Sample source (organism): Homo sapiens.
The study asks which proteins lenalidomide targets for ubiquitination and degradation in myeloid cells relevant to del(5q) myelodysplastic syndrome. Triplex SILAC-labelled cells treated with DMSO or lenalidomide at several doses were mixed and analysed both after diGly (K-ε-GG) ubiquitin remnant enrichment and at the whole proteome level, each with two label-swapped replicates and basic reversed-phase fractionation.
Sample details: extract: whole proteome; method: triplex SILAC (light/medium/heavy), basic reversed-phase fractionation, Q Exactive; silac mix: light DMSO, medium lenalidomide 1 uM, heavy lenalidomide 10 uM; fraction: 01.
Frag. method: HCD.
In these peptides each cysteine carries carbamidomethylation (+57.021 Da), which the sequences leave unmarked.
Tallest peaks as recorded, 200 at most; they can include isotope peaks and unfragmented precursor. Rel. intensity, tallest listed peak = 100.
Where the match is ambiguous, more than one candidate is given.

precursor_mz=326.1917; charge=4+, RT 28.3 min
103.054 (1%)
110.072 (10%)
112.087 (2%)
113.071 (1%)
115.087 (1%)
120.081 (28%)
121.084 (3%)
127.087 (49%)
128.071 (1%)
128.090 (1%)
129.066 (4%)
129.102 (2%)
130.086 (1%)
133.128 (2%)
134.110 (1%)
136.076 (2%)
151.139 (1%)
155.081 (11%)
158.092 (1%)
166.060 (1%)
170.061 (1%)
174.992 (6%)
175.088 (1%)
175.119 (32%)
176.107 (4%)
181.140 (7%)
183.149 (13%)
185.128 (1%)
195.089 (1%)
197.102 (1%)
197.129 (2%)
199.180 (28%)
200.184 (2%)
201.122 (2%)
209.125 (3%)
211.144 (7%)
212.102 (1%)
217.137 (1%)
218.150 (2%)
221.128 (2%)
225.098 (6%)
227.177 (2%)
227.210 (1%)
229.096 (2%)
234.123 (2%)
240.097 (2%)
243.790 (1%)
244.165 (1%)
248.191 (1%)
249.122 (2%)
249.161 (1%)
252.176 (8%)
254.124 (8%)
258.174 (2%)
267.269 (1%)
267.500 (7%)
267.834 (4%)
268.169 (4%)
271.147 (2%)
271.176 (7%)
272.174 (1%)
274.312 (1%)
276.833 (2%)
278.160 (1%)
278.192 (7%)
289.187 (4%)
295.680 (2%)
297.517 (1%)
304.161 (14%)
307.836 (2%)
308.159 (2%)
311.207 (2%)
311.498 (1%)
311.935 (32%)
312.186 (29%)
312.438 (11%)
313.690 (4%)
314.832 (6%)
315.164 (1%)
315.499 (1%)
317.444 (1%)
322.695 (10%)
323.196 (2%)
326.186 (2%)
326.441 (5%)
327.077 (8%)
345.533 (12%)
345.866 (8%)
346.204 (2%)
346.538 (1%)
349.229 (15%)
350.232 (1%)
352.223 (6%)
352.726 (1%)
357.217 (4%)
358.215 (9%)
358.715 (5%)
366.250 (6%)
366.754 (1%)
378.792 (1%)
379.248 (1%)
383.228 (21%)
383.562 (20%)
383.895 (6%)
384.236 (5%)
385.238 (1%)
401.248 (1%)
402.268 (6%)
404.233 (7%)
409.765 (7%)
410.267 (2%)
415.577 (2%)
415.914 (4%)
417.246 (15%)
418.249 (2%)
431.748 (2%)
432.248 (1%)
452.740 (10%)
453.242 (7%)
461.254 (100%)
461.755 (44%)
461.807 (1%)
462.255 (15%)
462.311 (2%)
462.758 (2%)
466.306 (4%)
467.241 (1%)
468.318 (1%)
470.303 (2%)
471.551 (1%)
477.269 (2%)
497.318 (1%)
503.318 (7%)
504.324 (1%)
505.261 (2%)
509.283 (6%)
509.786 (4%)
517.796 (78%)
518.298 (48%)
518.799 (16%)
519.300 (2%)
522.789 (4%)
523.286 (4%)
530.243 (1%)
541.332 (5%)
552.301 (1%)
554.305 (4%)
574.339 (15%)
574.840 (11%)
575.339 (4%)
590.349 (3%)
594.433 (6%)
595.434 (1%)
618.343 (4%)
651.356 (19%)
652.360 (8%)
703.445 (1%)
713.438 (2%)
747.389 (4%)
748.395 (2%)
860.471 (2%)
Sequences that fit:
1) GPLINRPHLER: 0.99
PTMs: none
Molecular formula: C57H96N20O15
Monoisotopic mass: 1300.7364 Da
Matched intensity: 68%
Source protein: 4-trimethylaminobutyraldehyde dehydrogenase (ALDH9A1, P49189)
Organism: Homo sapiens
Residues the ladder does not order: none
Ions assigned: 110.072 [imm(H)]; 112.087 [imm(R-NH3)]; 127.087 [a2]; 128.090 [a2 M+1]; 155.081 [b2]; 158.092 [y1-NH3]; 175.119 [y1]; 183.149 [int PL-CO]; 199.180 [int LI-CO]; 200.184 [int LI-CO M+1]; 209.125 [y3 2+]; 211.144 [int PL]; 227.177 [int LI]; 268.169 [b3]; 304.161 [y2]; 307.836 [y7 3+]; 311.935 [y10 4+]; 312.186 [y10 4+ M+1]; 312.438 [y10 4+ M+2]; 345.533 [y8 3+]; 345.866 [y8 3+ M+1]; 383.228 [y9 3+]; 383.562 [y9 3+ M+1]; 383.895 [y9 3+ M+2]; 384.236 [int INR]; 385.238 [int INR M+1]; 404.233 [y6 2+]; 415.577 [y10 3+]; 417.246 [y3]; 418.249 [y3 M+1]; 452.740 [y7-NH3 2+]; 453.242 [y7-NH3 2+ M+1]; 461.254 [y7 2+]; 461.755 [y7 2+ M+1]; 462.255 [y7 2+ M+2]; 462.758 [y7 2+ M+3]; 497.318 [int LINR]; 505.261 [int NRPH]; 509.283 [y8-NH3 2+]; 509.786 [y8-NH3 2+ M+1]; 517.796 [y8 2+]; 518.298 [y8 2+ M+1]; 518.799 [y8 2+ M+2]; 519.300 [y8 2+ M+3]; 554.305 [y4]; 574.339 [y9 2+]; 574.840 [y9 2+ M+1]; 575.339 [y9 2+ M+2]; 651.356 [y5]; 652.360 [y5 M+1]